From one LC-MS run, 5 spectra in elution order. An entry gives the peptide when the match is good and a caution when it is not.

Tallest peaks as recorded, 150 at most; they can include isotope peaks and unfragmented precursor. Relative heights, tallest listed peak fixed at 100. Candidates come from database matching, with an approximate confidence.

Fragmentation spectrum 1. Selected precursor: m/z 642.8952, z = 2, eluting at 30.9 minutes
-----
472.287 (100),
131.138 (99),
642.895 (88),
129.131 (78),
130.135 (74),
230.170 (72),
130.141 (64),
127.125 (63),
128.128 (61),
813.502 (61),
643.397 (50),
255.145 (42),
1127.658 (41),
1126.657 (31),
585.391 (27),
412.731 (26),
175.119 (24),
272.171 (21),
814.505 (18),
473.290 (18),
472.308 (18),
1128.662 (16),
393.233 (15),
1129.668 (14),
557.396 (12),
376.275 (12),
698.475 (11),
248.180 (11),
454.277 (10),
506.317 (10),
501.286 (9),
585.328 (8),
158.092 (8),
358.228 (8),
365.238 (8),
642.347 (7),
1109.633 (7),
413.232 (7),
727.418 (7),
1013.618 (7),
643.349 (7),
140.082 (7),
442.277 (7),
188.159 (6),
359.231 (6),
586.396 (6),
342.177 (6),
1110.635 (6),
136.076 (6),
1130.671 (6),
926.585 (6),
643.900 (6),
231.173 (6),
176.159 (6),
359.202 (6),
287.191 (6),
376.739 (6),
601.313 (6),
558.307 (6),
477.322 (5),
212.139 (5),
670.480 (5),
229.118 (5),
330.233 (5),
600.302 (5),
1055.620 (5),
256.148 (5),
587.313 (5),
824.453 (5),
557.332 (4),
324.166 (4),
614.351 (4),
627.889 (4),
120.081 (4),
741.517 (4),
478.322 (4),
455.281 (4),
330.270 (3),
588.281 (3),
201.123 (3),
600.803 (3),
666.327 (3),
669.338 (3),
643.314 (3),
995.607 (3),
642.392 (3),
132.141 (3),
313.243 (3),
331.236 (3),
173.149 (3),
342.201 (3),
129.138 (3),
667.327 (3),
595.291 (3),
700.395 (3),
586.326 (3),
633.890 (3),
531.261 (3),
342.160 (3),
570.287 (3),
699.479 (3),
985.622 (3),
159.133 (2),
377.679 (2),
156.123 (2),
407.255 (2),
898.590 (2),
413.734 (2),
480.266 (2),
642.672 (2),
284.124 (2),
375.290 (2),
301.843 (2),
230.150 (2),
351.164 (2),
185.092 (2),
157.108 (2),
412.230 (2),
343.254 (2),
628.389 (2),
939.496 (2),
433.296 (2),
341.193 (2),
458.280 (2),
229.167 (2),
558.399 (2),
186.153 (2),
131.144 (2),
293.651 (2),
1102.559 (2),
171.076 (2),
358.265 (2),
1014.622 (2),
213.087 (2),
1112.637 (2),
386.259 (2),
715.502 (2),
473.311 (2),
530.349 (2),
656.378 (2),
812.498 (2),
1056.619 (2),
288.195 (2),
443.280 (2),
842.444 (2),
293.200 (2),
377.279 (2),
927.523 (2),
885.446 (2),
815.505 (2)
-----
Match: K[TMT6plex]NIIDLSPR (uncertain, 60%) or [TMT6plex]-KNIIDLSPR (outside chance, 35%)
The doubt is over which residue is modified.
Measured neutral mass: 1283.776 Da
Assignments (best match):
* 472.287 = y4
* 131.138 = reporter
* 642.895 = p^2+
* 129.131 = reporter
* 130.135 = reporter
* 230.170 = intact tag
* 130.141 = reporter
* 127.125 = reporter
* 128.128 = reporter
* 813.502 = b5
* 643.397 = p^2+ iso1
* 255.145 = y2-NH3
* 585.391 = b3
* 175.119 = y1
* 272.171 = y2
* 814.505 = b5 iso1
* 473.290 = y4 iso1
* 472.308 = b2
* 557.396 = a3
* 698.475 = b4
* 454.277 = y4-H2O
* 158.092 = y1-NH3
* 1013.618 = b7
* 586.396 = b3 iso1
* 342.177 = y3-NH3
* 926.585 = b6
* 643.900 = p^2+ iso2
* 231.173 = intact tag iso1
* 359.202 = y3
* 670.480 = a4
* 229.118 = int. ID
* 256.148 = y2-NH3 iso1
* 587.313 = y5
* 455.281 = y4-H2O iso1
* 330.270 = a1
* 201.123 = int. LS
* 995.607 = b7-H2O
* 132.141 = reporter iso1
* 342.201 = int. IID
* 129.138 = reporter
* 700.395 = y6
* 633.890 = p-H2O^2+
* 570.287 = y5-NH3
* 699.479 = b4 iso1
* 985.622 = a7
* 407.255 = b5^2+
* 898.590 = a6
* 185.092 = int. SP
* 157.108 = y1-H2O
* 341.193 = y3-H2O
* 558.399 = a3 iso1
* 131.144 = reporter
* 1014.622 = b7 iso1
* 473.311 = b2 iso1
* 927.523 = y8
* 815.505 = b5 iso2

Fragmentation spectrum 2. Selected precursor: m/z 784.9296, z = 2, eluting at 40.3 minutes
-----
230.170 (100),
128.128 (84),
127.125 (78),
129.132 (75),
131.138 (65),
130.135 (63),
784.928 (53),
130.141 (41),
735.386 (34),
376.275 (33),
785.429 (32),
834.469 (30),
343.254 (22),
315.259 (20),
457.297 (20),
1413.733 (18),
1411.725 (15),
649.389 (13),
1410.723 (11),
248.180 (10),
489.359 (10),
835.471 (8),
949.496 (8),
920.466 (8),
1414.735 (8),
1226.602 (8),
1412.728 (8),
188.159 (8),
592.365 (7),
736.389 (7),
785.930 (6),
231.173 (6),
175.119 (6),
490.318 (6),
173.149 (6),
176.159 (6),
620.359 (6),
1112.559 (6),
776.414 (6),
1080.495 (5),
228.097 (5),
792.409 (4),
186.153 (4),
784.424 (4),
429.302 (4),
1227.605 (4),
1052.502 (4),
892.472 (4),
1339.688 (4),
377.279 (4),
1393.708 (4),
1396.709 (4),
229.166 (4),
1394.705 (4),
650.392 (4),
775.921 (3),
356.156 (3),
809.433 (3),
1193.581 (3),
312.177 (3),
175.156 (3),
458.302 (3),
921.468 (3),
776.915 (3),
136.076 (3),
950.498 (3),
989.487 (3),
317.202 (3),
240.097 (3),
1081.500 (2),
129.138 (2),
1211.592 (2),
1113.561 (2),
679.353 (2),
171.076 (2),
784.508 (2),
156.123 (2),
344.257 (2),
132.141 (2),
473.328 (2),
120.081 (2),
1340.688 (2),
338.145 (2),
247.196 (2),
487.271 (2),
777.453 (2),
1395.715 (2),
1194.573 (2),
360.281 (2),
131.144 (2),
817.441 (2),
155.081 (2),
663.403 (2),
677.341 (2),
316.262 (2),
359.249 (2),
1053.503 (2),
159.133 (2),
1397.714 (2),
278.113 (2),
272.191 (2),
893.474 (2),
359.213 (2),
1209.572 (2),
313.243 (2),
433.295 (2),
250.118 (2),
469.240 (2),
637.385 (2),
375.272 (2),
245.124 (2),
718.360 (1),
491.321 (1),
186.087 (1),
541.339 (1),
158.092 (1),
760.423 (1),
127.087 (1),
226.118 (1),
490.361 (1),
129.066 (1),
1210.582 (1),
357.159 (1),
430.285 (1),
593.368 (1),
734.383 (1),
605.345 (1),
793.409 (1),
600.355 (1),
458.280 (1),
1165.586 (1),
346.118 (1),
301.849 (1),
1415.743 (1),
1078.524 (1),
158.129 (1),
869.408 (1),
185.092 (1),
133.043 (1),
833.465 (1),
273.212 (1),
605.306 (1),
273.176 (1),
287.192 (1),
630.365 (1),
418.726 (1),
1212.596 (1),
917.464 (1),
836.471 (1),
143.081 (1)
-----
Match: [TMT6plex]-SLAEGFEDGGK[TMT6plex] picked at isotope +1 (probable, 85%)
Chemical formula: C63[13C]8H112N14[15N]2O23 | Measured neutral mass: 1567.845 Da (M+1 peak)
Assignments:
* 230.170 = intact tag
* 128.128 = reporter
* 127.125 = reporter
* 129.132 = reporter
* 131.138 = reporter
* 130.135 = reporter
* 784.928 = p^2+ iso1
* 130.141 = reporter
* 735.386 = y5 iso1
* 376.275 = y1
* 785.429 = p^2+ iso2
* 920.466 = y7-H2O
* 736.389 = y5 iso2
* 785.930 = p^2+ iso3
* 231.173 = intact tag iso1
* 490.318 = y3
* 784.424 = p^2+
* 377.279 = y1 iso1
* 921.468 = y7-H2O iso1
* 317.202 = b1
* 129.138 = reporter
* 132.141 = reporter iso1
* 473.328 = a3
* 120.081 = imm. F
* 131.144 = reporter
* 359.249 = y1-NH3
* 433.295 = y2
* 491.321 = y3 iso1
* 430.285 = b2
* 734.383 = y5
* 605.345 = y4
* 1078.524 = b8
* 630.365 = b4

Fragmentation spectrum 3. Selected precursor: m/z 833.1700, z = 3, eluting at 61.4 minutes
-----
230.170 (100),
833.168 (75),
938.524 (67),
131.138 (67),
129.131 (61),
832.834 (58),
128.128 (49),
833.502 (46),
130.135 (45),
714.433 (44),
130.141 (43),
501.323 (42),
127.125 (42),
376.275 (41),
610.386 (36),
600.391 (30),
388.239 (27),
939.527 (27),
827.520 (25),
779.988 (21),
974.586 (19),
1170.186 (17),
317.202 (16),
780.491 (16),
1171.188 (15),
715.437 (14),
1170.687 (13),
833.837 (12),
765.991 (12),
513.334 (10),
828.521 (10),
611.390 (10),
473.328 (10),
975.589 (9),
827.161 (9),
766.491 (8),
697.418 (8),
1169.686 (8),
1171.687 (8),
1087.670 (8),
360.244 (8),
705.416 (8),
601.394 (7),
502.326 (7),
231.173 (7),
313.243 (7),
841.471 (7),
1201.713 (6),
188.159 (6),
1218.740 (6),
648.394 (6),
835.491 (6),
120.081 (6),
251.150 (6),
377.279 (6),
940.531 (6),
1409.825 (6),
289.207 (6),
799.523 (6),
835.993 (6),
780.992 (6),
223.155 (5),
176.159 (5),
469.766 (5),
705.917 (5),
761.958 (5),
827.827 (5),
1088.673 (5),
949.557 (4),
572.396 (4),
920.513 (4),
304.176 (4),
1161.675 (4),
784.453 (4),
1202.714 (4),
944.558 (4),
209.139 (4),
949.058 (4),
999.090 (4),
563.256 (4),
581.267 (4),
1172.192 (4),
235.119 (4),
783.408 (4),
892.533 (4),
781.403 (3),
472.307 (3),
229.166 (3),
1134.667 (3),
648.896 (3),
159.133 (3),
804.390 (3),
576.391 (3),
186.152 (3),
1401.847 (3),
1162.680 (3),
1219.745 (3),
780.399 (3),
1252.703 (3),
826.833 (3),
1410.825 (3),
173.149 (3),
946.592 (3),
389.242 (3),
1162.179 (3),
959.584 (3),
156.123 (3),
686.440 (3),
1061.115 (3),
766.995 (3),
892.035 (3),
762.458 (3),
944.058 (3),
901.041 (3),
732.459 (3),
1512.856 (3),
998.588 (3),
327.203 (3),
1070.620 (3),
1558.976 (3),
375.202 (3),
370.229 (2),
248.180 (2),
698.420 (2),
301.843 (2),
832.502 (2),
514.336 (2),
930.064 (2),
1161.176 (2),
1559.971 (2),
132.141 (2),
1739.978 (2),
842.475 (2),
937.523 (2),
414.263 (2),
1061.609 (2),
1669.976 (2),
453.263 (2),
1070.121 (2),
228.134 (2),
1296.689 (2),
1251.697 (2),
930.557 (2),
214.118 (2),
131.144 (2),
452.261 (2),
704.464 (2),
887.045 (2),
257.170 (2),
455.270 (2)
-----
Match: [TMT6plex]-SALVNIFINK[TMT6plex]PGSSPHK[TMT6plex] picked at isotope +1 (secure, 99%)
Chemical formula: C106[13C]12H193N26[15N]3O29 | Measured neutral mass: 2496.488 Da (M+1 peak)
Assignments:
* 230.170 = intact tag
* 833.168 = p^3+ iso1
* 938.524 = y7
* 131.138 = reporter
* 129.131 = reporter
* 832.834 = p^3+
* 128.128 = reporter
* 833.502 = p^3+ iso2
* 130.135 = reporter
* 714.433 = b5
* 130.141 = reporter
* 501.323 = b3
* 127.125 = reporter
* 376.275 = y1
* 610.386 = y3
* 600.391 = b4
* 388.239 = b2
* 939.527 = y7 iso1
* 827.520 = b6
* 779.988 = b10^2+
* 974.586 = b7
* 317.202 = b1
* 780.491 = b10^2+ iso1
* 715.437 = b5 iso1
* 833.837 = p^3+ iso3
* 513.334 = y2
* 828.521 = b6 iso1
* 611.390 = y3 iso1
* 473.328 = a3
* 975.589 = b7 iso1
* 827.161 = p-NH3^3+
* 697.418 = y4
* 1087.670 = b8
* 360.244 = a2
* 705.416 = y9^2+
* 601.394 = b4 iso1
* 502.326 = b3 iso1
* 231.173 = intact tag iso1
* 841.471 = y6
* 1201.713 = b9
* 648.394 = y8^2+
* 835.491 = y11^2+
* 120.081 = imm. F
* 377.279 = y1 iso1
* 940.531 = y7 iso2
* 1409.825 = y9
* 289.207 = a1
* 799.523 = a6
* 835.993 = y11^2+ iso1
* 780.992 = b10^2+ iso2
* 469.766 = y7^2+
* 705.917 = y9^2+ iso1
* 761.958 = y10^2+
* 1088.673 = b8 iso1
* 949.557 = y13^2+ iso1
* 572.396 = a4
* 920.513 = y7-H2O
* 784.453 = y5
* 1202.714 = b9 iso1
* 944.558 = b14^2+ iso1
* 949.058 = y13^2+
* 999.090 = y14^2+ iso1
* 563.256 = int. PGSSPH
* 235.119 = int. PH
* 892.533 = y12^2+ iso1
* 472.307 = int. NK[TMT6plex]
* 648.896 = y8^2+ iso1
* 826.833 = p-H2O^3+
* 1410.825 = y9 iso1
* 946.592 = a7
* 389.242 = b2 iso1
* 686.440 = a5
* 1061.115 = b16^2+
* 892.035 = y12^2+
* 762.458 = y10^2+ iso1
* 944.058 = b14^2+
* 732.459 = int. FINK[TMT6plex]
* 998.588 = y14^2+
* 327.203 = int. LVN
* 1558.976 = b10
* 375.202 = int. NIF
* 370.229 = b2-H2O
* 698.420 = y4 iso1
* 514.336 = y2 iso1
* 1559.971 = b10 iso1
* 132.141 = reporter iso1
* 842.475 = y6 iso1
* 1061.609 = b16^2+ iso1
* 1669.976 = y11
* 228.134 = int. NI
* 214.118 = int. VN
* 131.144 = reporter
* 257.170 = y2^2+

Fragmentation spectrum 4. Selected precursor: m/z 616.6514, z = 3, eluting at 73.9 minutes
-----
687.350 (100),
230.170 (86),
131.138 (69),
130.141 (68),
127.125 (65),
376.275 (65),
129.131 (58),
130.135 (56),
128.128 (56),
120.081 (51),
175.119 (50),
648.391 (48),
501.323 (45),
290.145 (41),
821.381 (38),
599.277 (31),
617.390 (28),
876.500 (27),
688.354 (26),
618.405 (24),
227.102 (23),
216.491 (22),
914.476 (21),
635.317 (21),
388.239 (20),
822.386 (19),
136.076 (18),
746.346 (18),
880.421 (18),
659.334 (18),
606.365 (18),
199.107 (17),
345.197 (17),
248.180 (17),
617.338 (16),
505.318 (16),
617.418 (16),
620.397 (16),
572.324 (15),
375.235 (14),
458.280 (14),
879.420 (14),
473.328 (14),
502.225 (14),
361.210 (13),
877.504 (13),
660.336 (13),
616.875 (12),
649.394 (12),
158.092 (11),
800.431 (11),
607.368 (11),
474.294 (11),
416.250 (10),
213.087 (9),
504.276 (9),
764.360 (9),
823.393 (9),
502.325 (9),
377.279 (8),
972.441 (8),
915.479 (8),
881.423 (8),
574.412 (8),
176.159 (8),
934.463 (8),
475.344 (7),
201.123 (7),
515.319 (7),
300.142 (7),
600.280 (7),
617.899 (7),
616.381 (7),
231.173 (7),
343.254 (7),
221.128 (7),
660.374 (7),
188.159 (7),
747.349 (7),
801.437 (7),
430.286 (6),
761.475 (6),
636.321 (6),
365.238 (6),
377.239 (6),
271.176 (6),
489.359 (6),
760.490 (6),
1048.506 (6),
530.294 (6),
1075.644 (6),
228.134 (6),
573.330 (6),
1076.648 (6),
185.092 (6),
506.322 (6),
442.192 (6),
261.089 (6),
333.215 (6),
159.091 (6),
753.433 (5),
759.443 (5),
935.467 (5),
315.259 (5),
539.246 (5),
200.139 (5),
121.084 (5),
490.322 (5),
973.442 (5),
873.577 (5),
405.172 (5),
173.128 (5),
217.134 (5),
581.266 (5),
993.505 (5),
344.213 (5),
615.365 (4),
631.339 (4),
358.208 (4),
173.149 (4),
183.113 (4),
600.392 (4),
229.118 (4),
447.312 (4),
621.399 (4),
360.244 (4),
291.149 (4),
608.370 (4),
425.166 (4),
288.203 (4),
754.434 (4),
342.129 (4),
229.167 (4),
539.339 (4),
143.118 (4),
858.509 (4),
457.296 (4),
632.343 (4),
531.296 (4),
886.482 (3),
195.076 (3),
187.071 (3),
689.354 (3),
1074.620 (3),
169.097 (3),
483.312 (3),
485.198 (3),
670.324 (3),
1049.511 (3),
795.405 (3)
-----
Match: [TMT6plex]-N[Deamidated]LNDLNLGEMESLR (probable, 90%) or [TMT6plex]-NLN[Deamidated]DLNLGEMESLR (outside chance, 10%)
The doubt is over which residue is modified.
Chemical formula: C74[13C]4H131N20[15N]O28S | Measured neutral mass: 1846.932 Da
Assignments (best match):
* 687.350 = b4
* 230.170 = intact tag
* 131.138 = reporter
* 130.141 = reporter
* 127.125 = reporter
* 129.131 = reporter
* 130.135 = reporter
* 128.128 = reporter
* 175.119 = y1
* 821.381 = y7
* 688.354 = b4 iso1
* 914.476 = b6
* 635.317 = y5
* 822.386 = y7 iso1
* 746.346 = y6-H2O
* 345.197 = b1
* 572.324 = b3
* 375.235 = y3
* 458.280 = b2
* 158.092 = y1-NH3
* 800.431 = b5
* 504.276 = y4
* 764.360 = y6
* 823.393 = y7 iso2
* 915.479 = b6 iso1
* 934.463 = y8
* 231.173 = intact tag iso1
* 747.349 = y6-H2O iso1
* 801.437 = b5 iso1
* 430.286 = a2
* 636.321 = y5 iso1
* 271.176 = y2-NH3
* 1048.506 = y9
* 573.330 = b3 iso1
* 935.467 = y8 iso1
* 358.208 = y3-NH3
* 288.203 = y2
* 886.482 = a6
* 689.354 = b4 iso2
* 670.324 = b4-NH3
* 1049.511 = y9 iso1

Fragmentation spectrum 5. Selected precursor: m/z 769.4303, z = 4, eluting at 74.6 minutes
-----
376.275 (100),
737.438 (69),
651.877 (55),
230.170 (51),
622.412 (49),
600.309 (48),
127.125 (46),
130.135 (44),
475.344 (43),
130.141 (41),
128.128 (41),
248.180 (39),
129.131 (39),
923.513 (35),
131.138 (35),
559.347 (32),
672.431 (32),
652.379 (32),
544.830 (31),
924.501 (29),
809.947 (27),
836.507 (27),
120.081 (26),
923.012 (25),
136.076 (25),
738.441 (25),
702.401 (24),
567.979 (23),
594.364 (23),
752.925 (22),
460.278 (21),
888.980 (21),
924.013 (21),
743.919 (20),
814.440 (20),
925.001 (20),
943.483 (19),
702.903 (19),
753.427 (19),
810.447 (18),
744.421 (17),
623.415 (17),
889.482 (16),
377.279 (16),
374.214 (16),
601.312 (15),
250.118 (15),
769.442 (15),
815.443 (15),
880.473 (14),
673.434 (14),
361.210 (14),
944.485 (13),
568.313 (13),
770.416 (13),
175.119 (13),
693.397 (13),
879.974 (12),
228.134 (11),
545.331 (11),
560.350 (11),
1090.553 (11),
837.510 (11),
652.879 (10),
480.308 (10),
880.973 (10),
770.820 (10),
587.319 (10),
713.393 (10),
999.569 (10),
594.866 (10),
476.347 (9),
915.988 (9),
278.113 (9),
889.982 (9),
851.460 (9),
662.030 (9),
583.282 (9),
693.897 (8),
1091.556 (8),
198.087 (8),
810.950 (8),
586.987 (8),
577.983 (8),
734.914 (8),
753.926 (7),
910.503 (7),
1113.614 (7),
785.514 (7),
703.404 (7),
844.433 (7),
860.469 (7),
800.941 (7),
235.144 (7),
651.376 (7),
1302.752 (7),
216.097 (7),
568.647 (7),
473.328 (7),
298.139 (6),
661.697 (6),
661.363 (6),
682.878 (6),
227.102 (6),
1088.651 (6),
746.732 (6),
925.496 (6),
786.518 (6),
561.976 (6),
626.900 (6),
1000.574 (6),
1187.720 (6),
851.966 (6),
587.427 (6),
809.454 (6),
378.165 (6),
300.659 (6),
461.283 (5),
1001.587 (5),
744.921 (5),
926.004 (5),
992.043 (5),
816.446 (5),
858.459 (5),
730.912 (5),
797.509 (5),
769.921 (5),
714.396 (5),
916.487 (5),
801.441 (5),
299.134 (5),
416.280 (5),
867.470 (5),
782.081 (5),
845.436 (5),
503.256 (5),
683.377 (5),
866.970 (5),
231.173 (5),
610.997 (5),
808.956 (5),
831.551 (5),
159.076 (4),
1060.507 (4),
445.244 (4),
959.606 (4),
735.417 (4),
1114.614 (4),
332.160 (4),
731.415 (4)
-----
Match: [TMT6plex]-K[TMT6plex]MIQEVDTTNTGAINYVDFVK[TMT6plex] picked at isotope +1 (secure, 99%)
Chemical formula: C129[13C]12H228N29[15N]3O41S | Measured neutral mass: 3073.692 Da (M+1 peak)
Assignments:
* 376.275 = y1
* 737.438 = y4
* 651.877 = b7^2+
* 230.170 = intact tag
* 622.412 = y3
* 127.125 = reporter
* 130.135 = reporter
* 475.344 = y2
* 130.141 = reporter
* 128.128 = reporter
* 129.131 = reporter
* 131.138 = reporter
* 652.379 = b7^2+ iso1
* 544.830 = b5^2+
* 924.501 = b13^2+
* 809.947 = b10^2+
* 836.507 = y5
* 120.081 = imm. F
* 136.076 = imm. Y
* 738.441 = y4 iso1
* 702.401 = b8^2+
* 594.364 = b6^2+
* 752.925 = b9^2+
* 888.980 = b12^2+
* 743.919 = b9-H2O^2+
* 925.001 = b13^2+ iso1
* 702.903 = b8^2+ iso1
* 753.427 = b9^2+ iso1
* 810.447 = b10^2+ iso1
* 744.421 = b9-H2O^2+ iso1
* 623.415 = y3 iso1
* 889.482 = b12^2+ iso1
* 377.279 = y1 iso1
* 250.118 = int. NY-CO
* 880.473 = b12-NH3^2+
* 693.397 = b8-H2O^2+
* 879.974 = b12-H2O^2+
* 228.134 = int. IN
* 545.331 = b5^2+ iso1
* 837.510 = y5 iso1
* 652.879 = b7^2+ iso2
* 480.308 = b4^2+
* 880.973 = b12-NH3^2+ iso1
* 999.569 = y6
* 594.866 = b6^2+ iso1
* 476.347 = y2 iso1
* 915.988 = b13-NH3^2+
* 278.113 = int. NY
* 889.982 = b12^2+ iso2
* 851.460 = b11-H2O^2+
* 693.897 = b8-H2O^2+ iso1
* 198.087 = int. TN-H2O
* 810.950 = b10^2+ iso2
* 753.926 = b9^2+ iso2
* 1113.614 = y7
* 703.404 = b8^2+ iso2
* 860.469 = b11^2+
* 800.941 = b10-H2O^2+
* 1302.752 = b7
* 216.097 = int. TN
* 1088.651 = b5
* 925.496 = b13^2+ iso2
* 1000.574 = y6 iso1
* 1187.720 = b6
* 851.966 = b11-H2O^2+ iso1
* 587.427 = b1
* 378.165 = int. YVD
* 744.921 = b9-H2O^2+ iso2
* 926.004 = b13^2+ iso3
* 916.487 = b13-NH3^2+ iso1
* 801.441 = b10-H2O^2+ iso1
* 416.280 = b3^2+
* 231.173 = intact tag iso1
* 831.551 = b3
* 159.076 = int. TG
* 959.606 = b4
* 1114.614 = y7 iso1

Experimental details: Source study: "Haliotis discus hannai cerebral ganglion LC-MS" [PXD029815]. Derived from Haliotis discus hannai. The study asks why abalone movement behaviour differs between day and night. Cerebral ganglia of Haliotis discus hannai were collected at midnight (group D) and noon (group L) and compared by TMT quantitative proteomics; the labelled peptide mix was fractionated into 10 fractions, each run once. Digested with trypsin. MS/MS on LTQ FT, fragmentation by HCD.